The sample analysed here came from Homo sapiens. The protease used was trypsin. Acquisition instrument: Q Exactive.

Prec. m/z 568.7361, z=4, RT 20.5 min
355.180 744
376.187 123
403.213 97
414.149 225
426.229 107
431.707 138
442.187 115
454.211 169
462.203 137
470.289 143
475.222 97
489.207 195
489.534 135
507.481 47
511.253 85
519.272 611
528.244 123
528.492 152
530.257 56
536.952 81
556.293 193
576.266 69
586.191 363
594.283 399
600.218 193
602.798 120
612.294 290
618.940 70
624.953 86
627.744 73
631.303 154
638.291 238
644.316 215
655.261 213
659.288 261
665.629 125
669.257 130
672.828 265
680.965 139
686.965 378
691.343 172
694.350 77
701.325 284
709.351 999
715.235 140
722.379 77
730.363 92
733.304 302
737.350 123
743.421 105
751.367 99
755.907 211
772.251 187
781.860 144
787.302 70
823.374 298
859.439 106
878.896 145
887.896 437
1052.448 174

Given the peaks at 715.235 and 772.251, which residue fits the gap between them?
Spacing 57.016 -> glycine (G), residue mass 57.021.

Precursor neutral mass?
A neutral mass of 2270.915 Da follows from (m/z − 1.00728) × 4.

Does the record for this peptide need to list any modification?
Affirmative: oxidation on M1 and phosphorylation on T20.

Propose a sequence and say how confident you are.
M(ox)HEGDEGPGHHHKPGLGEGT(ph)P
Conf.: 99%

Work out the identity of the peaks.
- y(8)-H3PO4, 709.351
- b(5), 586.191
- b(13)(2+), 733.304
- y(7)-H3PO4, 612.294
- b(19)(3+), 659.288
- b(3), 414.149
- b(13)(3+), 489.207
- y(11)-H3PO4(2+), 556.293
- b(7), 772.251
- b(6), 715.235
- b(12)(2+), 669.257
- y(5)-H3PO4, 442.187
- y(15)-H3PO4(2+), 730.363
- int PGLGEG, 511.253
- int PGHHHK, 694.350

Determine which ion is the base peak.
m/z 709.351, ion y(8)-H3PO4, the last 8 residues (PGLGEGTP), charge 1+ after loss of phosphoric acid.

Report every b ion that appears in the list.
b3, b5, b6, b7, b12, b13 and b19.